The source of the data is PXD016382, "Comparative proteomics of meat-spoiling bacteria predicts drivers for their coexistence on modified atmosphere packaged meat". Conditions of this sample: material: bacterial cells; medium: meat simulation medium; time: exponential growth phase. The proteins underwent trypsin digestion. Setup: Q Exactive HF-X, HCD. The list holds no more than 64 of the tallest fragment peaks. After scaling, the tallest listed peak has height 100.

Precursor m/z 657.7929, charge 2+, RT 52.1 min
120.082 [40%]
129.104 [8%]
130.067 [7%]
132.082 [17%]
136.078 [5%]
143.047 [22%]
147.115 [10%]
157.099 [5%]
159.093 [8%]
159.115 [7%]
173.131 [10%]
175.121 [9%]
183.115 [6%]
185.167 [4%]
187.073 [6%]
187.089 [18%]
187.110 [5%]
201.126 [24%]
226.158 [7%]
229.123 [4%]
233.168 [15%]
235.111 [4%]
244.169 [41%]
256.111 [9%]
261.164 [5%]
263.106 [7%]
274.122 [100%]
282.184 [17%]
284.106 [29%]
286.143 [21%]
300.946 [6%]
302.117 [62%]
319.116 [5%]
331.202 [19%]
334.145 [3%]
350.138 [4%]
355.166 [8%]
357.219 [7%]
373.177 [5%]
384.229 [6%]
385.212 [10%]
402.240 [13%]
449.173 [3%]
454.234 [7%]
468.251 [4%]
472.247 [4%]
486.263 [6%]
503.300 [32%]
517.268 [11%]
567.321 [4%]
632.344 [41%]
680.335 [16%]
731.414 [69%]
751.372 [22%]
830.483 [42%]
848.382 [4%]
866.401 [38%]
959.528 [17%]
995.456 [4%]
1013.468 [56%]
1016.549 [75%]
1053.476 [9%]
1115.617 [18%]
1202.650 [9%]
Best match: DWFDAYDASPK (0.99)
Chemical formula: C61H79N13O20
Calculated monoisotopic mass: 1313.5564 Da
Share of listed intensity explained: 48%
Bonds covered: 9 of 10
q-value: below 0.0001
Observed mass: 1313.571 Da
Fragment ions: 147.12 (y1), 244.17 (y2), 331.20 (y3), 402.24 (y4), 517.27 (y5), 680.34 (y6), 751.37 (y7), 866.40 (y8), 1013.47 (y9), 302.12 (b2), 129.10 (y1-H2O), 226.16 (y2-H2O), 384.23 (y4-H2O), 385.21 (y4-NH3), 848.38 (y8-H2O), 995.46 (y9-H2O), 284.11 (b2-H2O), 274.12 (a2), 187.07 (internal DA), 235.11 (internal AY), 263.11 (internal FD), 334.15 (internal FDA), 350.14 (internal DAY), 120.08 (Imm-F), 136.08 (Imm-Y), 159.09 (Imm-W)
Looks chimeric with: LSVGEVVEGTVAR, 2+, precursor 658.37. Ions: 175.12 (y1), 201.13 (b2), 357.22 (b4), 486.26 (b5), 503.30 (y5), 632.34 (y6), 731.41 (y7), 830.48 (y8), 959.53 (y9), 1016.55 (y10), 1115.62 (y11), 1202.65 (y12)